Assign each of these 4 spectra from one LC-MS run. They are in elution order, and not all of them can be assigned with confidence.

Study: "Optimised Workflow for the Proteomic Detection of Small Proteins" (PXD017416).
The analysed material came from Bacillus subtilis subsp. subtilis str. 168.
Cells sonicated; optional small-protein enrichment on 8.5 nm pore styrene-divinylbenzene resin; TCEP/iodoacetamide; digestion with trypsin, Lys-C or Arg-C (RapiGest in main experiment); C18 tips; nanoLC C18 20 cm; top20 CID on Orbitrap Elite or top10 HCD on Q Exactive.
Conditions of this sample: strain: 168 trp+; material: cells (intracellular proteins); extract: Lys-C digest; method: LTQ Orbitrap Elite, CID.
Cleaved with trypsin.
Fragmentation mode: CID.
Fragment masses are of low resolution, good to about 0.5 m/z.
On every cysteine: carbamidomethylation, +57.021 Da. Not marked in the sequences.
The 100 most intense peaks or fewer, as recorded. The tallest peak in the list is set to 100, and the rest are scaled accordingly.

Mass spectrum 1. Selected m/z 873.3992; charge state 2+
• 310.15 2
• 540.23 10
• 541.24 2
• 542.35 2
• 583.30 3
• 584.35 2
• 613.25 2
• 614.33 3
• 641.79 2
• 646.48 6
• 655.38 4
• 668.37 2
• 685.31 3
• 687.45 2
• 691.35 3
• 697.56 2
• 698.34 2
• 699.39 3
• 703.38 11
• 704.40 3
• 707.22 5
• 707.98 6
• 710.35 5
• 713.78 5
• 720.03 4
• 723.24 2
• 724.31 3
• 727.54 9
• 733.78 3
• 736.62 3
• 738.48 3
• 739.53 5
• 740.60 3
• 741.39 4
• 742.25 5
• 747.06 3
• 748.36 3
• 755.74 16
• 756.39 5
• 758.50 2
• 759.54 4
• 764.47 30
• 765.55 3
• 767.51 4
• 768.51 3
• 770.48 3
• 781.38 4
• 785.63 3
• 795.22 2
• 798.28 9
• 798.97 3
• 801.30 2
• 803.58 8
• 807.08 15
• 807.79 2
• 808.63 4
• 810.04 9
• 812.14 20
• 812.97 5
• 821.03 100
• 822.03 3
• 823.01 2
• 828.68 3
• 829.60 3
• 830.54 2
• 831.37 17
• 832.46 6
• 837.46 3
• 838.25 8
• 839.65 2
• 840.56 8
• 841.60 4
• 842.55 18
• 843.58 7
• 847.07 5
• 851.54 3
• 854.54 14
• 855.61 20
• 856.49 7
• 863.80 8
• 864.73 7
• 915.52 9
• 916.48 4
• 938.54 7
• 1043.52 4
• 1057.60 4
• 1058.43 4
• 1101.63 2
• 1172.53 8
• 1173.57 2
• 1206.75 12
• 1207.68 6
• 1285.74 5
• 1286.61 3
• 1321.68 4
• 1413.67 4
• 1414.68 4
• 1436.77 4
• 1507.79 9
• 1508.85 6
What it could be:
  THADDYKPEDLQNIS 99%
Elemental formula: C74H112N20O29 | Precursor mass error: -3.8 ppm | Intensity explained: 42% | Backbone bonds with an ion: 12 of 14 | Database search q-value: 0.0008
Assigned peaks:
| m/z | ion |
|---|---|
| 915.52 | y8 |
| 1043.52 | y9 |
| 1206.75 | y10 |
| 1321.68 | y11 |
| 1436.77 | y12 |
| 1507.79 | y13 |
| 310.15 | b3 |
| 540.23 | b5 |
| 703.38 | b6 |
| 831.37 | b7 |
| 1057.60 | b9 |
| 1172.53 | b10 |
| 1285.74 | b11 |
| 1413.67 | b12 |
| 764.47 | b13(2+) |
| 821.03 | b14(2+) |
| 685.31 | b6-H2O |
| 541.24 | b5 13C |
| 704.40 | b6 13C |
| 832.46 | b7 13C |
| 916.48 | y8 13C |
| 1173.57 | b10 13C |
| 1207.68 | y10 13C |
| 1286.61 | b11 13C |
| 1414.68 | b12 13C |
| 1508.85 | y13 13C |

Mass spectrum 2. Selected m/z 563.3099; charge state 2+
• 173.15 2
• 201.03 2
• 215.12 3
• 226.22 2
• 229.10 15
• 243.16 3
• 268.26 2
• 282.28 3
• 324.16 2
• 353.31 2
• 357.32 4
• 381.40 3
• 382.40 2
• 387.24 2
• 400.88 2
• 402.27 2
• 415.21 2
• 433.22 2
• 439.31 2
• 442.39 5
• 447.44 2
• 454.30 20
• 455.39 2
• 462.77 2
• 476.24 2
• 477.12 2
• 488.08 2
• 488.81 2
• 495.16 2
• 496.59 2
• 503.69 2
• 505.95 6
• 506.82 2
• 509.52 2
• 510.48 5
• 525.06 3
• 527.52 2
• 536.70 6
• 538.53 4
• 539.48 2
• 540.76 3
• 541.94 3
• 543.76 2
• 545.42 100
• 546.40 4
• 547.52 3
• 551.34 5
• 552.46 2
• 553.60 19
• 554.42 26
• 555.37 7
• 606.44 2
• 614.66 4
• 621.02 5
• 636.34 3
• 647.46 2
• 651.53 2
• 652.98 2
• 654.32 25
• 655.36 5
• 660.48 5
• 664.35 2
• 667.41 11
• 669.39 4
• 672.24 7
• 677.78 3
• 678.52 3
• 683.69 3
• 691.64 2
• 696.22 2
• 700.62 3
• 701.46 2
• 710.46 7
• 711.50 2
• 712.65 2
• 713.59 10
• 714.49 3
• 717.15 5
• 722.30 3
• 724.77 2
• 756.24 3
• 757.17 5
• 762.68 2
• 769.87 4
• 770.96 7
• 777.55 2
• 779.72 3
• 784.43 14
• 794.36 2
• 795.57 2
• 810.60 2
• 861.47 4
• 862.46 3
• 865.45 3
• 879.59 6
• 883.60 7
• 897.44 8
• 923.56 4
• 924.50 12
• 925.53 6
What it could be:
  ELVDNTPKPL 99%
Elemental formula: C50H84N12O17 | Precursor mass error: -2.2 ppm | Intensity explained: 26% | Backbone bonds with an ion: 6 of 9 | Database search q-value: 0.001
Assigned peaks:
| m/z | ion |
|---|---|
| 229.10 | y2 |
| 357.32 | y3 |
| 454.30 | y4 |
| 669.39 | y6 |
| 784.43 | y7 |
| 243.16 | b2 |
| 672.24 | b6 |
| 897.44 | b8 |
| 865.45 | y8-H2O |
| 324.16 | b3-H2O |
| 439.31 | b4-H2O |
| 654.32 | b6-H2O |
| 215.12 | a2 |
| 554.42 | p-H2O(2+) |
| 455.39 | y4 13C |

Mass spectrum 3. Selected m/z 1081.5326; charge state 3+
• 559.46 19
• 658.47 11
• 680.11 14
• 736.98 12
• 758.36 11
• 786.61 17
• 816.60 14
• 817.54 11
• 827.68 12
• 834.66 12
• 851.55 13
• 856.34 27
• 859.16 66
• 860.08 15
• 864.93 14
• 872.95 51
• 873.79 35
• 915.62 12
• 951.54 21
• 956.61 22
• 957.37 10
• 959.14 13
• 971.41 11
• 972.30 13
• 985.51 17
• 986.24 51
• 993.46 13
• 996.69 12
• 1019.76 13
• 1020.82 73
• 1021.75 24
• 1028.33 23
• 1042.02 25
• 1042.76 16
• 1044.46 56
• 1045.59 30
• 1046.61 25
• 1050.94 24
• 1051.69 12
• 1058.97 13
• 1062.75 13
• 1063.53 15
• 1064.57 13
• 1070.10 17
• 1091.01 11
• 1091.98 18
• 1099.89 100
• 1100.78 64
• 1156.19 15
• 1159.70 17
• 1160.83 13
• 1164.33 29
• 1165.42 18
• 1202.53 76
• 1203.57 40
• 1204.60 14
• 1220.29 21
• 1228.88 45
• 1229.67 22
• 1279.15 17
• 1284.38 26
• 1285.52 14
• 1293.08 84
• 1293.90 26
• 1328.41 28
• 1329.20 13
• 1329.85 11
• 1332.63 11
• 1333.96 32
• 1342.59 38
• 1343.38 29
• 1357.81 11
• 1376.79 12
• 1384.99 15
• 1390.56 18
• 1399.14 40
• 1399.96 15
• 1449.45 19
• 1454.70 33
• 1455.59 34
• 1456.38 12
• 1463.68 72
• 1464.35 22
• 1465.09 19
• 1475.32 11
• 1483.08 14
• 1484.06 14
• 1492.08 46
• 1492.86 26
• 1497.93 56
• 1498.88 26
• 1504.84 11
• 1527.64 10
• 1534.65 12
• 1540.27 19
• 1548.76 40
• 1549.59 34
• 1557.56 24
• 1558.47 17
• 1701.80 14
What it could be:
  NMERLNQ[Deamidated]SNDRLCIPQIDEEQVLEGLK 35%
  NMERLNQSNDRLCIPQ[Deamidated]IDEEQVLEGLK 30%
  NMERLNQSN[Deamidated]DRLCIPQIDEEQVLEGLK 15%
  NMERLN[Deamidated]QSNDRLCIPQIDEEQVLEGLK 5%
Assigned peaks under the best match:
| m/z | ion |
|---|---|
| 559.46 | y5 |
| 658.47 | y6 |
| 786.61 | y7 |
| 915.62 | y8 |
| 1044.46 | y9 |
| 1159.70 | y10 |
| 1497.93 | y13 |
| 1020.82 | y17(2+) |
| 758.36 | b6 |
| 736.98 | b12(2+) |
| 986.24 | b16(2+) |
| 1042.76 | b17(2+) |
| 1099.89 | b18(2+) |
| 1228.88 | b20(2+) |
| 1293.08 | b21(2+) |
| 1342.59 | b22(2+) |
| 1399.14 | b23(2+) |
| 1463.68 | b24(2+) |
| 1492.08 | b25(2+) |
| 1548.76 | b26(2+) |
| 1454.70 | b12-H2O or b24-H2O(2+) |
| 1045.59 | y9 13C |
| 1160.83 | y10 13C |
| 1498.88 | y13 13C |

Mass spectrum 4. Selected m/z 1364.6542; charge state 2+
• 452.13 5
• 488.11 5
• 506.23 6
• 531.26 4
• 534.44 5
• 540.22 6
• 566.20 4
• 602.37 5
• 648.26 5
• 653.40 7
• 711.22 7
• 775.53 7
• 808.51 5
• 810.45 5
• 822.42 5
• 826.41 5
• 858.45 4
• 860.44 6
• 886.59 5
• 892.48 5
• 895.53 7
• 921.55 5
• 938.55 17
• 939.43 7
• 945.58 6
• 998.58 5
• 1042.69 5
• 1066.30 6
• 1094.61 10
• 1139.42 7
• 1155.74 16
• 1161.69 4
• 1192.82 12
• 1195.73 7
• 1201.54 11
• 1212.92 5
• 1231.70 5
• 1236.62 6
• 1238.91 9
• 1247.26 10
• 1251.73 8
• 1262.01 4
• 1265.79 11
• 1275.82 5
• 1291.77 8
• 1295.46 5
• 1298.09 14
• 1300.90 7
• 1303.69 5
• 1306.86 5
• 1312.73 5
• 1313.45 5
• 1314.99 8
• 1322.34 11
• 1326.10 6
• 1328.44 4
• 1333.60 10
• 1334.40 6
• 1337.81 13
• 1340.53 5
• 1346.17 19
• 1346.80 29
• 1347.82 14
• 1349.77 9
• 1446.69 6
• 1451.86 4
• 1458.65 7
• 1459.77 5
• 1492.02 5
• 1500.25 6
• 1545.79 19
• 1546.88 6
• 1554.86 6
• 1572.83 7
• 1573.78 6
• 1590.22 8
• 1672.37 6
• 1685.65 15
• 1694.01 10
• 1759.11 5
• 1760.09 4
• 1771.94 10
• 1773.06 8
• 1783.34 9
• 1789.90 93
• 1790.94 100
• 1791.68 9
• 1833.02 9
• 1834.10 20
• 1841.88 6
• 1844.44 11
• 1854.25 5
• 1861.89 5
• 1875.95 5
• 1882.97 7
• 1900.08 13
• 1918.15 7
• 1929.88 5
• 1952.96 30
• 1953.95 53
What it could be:
  YAGELIQYPFSSSELFNQLYETK picked at isotope +1 90%
Elemental formula: C127H183N27O40 | Intensity explained: 41% | Backbone bonds with an ion: 10 of 22
Assigned peaks:
| m/z | ion |
|---|---|
| 540.22 | y4 |
| 653.40 | y5 |
| 895.53 | y7 |
| 1042.69 | y8 |
| 1155.74 | y9 |
| 1458.65 | y12 |
| 1545.79 | y13 |
| 1789.90 | y15 |
| 1952.96 | y16 |
| 1247.26 | y21(2+) |
| 775.53 | b7 |
| 938.55 | b8 |
| 1572.83 | b14 |
| 1833.02 | b16 |
| 1771.94 | y15-H2O |
| 921.55 | b8-NH3 |
| 1251.73 | b11-H2O |
| 1554.86 | b14-H2O |
| 1929.88 | b17-NH3 |
| 506.23 | a5 |
| 939.43 | b8 13C |
| 1459.77 | y12 13C |
| 1546.88 | y13 13C |
| 1573.78 | b14 13C |
| 1773.06 | y15-H2O 13C |
| 1790.94 | y15 13C |